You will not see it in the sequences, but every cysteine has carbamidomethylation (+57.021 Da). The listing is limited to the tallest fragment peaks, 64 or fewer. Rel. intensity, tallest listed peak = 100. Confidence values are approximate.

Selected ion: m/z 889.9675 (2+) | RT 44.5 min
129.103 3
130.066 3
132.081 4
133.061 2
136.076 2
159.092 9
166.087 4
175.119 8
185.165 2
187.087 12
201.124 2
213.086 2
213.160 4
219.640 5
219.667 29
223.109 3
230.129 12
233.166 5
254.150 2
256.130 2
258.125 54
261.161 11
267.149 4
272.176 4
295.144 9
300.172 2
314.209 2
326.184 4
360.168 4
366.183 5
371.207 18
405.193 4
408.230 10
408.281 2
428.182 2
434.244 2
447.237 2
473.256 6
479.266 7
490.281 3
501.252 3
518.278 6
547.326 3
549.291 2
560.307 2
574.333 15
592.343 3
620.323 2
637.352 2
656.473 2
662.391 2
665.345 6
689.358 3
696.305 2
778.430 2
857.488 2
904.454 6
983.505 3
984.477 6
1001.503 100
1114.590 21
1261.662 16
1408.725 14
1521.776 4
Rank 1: AWIFFLPSQDANTIR
Estimated confidence: 0.99
Modified residues: none; Elemental formula: C84H123N21O22; Calculated monoisotopic mass: 1777.9152 Da; Cleavages seen: 9 of 14; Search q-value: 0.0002; Protein match: Tsp1 domain TSP12 (Precursor),related protein (TGRH88_010100, A0A7J6KB72); Measured neutral mass: 1777.920 Da; Residues the ladder does not order: A1-W2, S8-Q9, A11-I14
Interpreted peaks: y1 175.12, y5 574.33, y6 689.36, y8 904.45, y9 1001.50, y9 2+ 501.25, y10 1114.59, y11 1261.66, y12 1408.73, b2 258.13, b3 371.21, b4 518.28, b5 665.35, b6 778.43, y9-NH3 984.48, a2 230.13, a4 490.28, a5 637.35, int(IF-CO) 233.17, int(IF) 261.16, int(FF-CO) 267.15, int(WI-CO) 272.18, int(FF) 295.14, int(WI) 300.17, int(IFF) 408.23, int(PSQD) 428.18, int(WIF) 447.24, immonium W 159.09

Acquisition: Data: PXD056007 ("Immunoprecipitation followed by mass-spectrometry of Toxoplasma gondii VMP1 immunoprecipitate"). Sample from Toxoplasma gondii RH. Experimental condition: strain: RH TIR1; material: tachyzoites grown in human foreskin fibroblasts; genotype: parental (RHTIR1); treatment: no auxin (IAA); time: 48 h post-infection; extract: anti-HA immunoprecipitate. Digestion of the proteins employed trypsin. Precursors were fragmented using HCD; instrument: Q Exactive HF.